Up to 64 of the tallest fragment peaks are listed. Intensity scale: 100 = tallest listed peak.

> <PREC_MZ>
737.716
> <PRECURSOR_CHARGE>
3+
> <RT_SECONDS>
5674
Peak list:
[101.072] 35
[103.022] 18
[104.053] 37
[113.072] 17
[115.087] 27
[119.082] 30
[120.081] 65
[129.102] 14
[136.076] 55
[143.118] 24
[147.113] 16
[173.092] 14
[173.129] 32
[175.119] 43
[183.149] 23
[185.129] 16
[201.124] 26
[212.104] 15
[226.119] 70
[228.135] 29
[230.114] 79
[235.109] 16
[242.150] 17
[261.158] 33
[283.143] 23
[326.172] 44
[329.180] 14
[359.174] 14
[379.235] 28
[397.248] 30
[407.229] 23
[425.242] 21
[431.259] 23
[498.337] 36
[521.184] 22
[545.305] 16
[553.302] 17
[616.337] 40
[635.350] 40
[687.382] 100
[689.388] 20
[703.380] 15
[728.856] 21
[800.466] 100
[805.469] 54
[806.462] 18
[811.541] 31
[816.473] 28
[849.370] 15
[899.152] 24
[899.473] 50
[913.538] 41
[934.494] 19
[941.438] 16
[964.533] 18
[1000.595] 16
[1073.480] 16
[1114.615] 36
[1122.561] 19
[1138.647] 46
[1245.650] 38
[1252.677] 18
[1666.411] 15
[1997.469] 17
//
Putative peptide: (pyro)-QLTVQMM(ox)QNPQILAALQER
Conf.: 0.60
Competing matches: (pyro)-QLTVQM(ox)MQNPQILAALQER [0.35]
Positional isomers that this scan does not fully resolve.
From protein: Nucleosome assembly protein 1-like 1 (NAP1L1, P55209)
Location: 37-55
Organism: Homo sapiens
Ion assignments (top candidate): 175.119 is y1; 545.305 is y4; 616.337 is y5; 687.382 is y6; 800.466 is y7; 913.538 is y8; 1138.647 is y10; 326.172 is b3; 425.242 is b4; 553.302 is b5; 1073.480 is b9; 934.494 is y16-H2O++; 407.229 is b4-H2O; 941.438 is b8-H2O; 397.248 is a4; 329.180 is int TVQ; 359.174 is int VQM; 521.184 is int MM(ox)QN; 101.072 is imm(Q); 104.053 is imm(M)

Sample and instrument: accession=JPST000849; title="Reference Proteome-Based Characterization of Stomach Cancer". Sample origin: Homo sapiens. Quantitative proteomic characterization of stomach (gastric) cancer cell lines using a SILAC-labelled reference proteome as an internal standard. Several gastric cancer cell lines (SNU-1, SNU-5, SNU-16, MKN-45, MKN-74) were analysed with replicates and peptide fractionation. Experimental condition: strain: SNU-1; material: cells; health: stomach cancer; fraction: fraction 7. Digestion of the proteins employed trypsin. Note that the data were acquired on Q Exactive with HCD fragmentation.